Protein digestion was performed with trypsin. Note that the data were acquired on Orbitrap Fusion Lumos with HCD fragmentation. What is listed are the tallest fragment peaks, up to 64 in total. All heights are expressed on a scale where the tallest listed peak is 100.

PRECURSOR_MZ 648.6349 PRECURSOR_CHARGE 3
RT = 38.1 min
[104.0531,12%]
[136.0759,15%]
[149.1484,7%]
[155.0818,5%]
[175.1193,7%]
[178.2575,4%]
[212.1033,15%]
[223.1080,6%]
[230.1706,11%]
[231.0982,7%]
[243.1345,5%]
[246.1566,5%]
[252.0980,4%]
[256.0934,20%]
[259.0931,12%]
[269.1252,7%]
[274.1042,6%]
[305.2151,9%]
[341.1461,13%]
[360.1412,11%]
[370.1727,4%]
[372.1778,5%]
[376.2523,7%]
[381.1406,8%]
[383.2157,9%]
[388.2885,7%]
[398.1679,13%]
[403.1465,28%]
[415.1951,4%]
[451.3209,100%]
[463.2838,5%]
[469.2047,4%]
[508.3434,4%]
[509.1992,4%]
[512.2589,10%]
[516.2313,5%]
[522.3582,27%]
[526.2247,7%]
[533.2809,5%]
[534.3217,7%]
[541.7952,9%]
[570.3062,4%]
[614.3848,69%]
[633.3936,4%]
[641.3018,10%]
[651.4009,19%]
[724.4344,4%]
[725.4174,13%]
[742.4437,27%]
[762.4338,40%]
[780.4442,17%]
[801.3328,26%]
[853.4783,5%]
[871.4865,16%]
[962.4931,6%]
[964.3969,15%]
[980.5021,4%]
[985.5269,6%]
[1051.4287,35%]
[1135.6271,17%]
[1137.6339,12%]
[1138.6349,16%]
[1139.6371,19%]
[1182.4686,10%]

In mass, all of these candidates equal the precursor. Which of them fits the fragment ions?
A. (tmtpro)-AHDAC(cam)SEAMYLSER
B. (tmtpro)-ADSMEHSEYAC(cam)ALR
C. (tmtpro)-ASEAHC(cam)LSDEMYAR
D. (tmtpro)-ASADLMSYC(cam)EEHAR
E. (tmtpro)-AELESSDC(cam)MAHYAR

Option D: (tmtpro)-ASADLMSYC(cam)EEHAR. The b and y ions that match come to 2 for A, 2 for B, 4 for C, 14 for D and 3 for E.

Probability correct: 99%
Annotated peaks:
104.05 imm. M
136.08 imm. Y
175.12 y1
246.16 y2
256.09 int. SAD-H2O
274.10 int. SAD
305.22 intact tag
376.25 b1
383.22 y3
463.28 b2
512.26 y4
534.32 b3
641.30 y5
762.43 b5
801.33 y6
962.49 b7-H2O
964.40 y7
980.50 b7
1051.43 y8
1182.47 y9